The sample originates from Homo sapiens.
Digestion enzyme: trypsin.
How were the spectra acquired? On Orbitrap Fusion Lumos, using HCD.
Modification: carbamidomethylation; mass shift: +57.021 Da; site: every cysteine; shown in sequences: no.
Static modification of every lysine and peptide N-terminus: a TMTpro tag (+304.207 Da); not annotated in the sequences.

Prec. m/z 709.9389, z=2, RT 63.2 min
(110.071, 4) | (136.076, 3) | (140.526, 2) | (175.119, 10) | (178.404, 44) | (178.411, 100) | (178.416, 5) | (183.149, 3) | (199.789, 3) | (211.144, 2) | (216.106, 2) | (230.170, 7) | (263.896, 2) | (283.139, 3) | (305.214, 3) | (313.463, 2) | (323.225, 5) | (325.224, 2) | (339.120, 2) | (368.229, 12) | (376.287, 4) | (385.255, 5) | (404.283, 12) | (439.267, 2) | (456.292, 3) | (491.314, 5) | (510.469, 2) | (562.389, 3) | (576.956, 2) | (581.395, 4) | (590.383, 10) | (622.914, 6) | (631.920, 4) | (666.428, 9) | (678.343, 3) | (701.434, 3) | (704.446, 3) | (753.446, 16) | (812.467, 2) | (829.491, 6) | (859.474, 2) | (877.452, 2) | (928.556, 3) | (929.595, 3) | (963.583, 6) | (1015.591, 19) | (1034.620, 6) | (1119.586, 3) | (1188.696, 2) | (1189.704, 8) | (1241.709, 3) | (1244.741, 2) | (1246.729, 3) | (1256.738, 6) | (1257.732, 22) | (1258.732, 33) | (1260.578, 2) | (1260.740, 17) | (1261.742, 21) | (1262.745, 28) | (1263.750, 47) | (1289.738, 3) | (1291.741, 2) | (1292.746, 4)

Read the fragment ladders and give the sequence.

The precursor's neutral mass is 1417.863 Da, given m/z 709.9389 and charge 2+.

With water plus a proton (19.018) as the starting point, the y ladder from the C-terminus reads:
y1 175.119: +156.101 = R
y3 385.255: +210.136 = tentatively L/I + P, order unknown
y4 456.292: +71.037 = A
y6 666.428: +210.136 = tentatively L/I + P, order unknown
y7 829.491: +163.063 = Y
y8 928.556: +99.065 = V
y9 1015.591: +87.035 = S
Intact peptide (MH+) less the final y ion: 403.28 = V with the terminal +304.21

b ions: N-terminus first, starting mass one proton (1.007):
b1 404.283: +403.276 = V with the terminal +304.21
b2 491.314: +87.031 = S
b3 590.383: +99.069 = V
b4 753.446: +163.063 = Y
b6 963.583: +210.137 = tentatively L/I + P, order unknown
b7 1034.620: +71.037 = A
From the last b ion to the whole peptide (MH+, less water): 366.24 = a gap, not read here

Partial sequence: VSVY[gap 210.137]A[gap 210.136]R.

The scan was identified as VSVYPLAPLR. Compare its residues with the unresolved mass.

PL accounts for the 210.137 gap (calc. 210.137).
PL accounts for the 210.136 gap (calc. 210.137).
Total: 1417.862 Da calculated, 1417.863 Da from the precursor.

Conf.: confident
Annotated peaks: 136.076 = immonium Y | 175.119 = y1 | 305.214 = tag ion | 368.229 = y3-NH3 | 376.287 = a1 | 385.255 = y3 | 404.283 = b1 | 439.267 = y4-NH3 | 456.292 = y4 | 491.314 = b2 | 562.389 = a3 | 590.383 = b3 | 666.428 = y6 | 753.446 = b4 | 812.467 = y7-NH3 | 829.491 = y7 | 928.556 = y8 | 963.583 = b6 | 1015.591 = y9 | 1034.620 = b7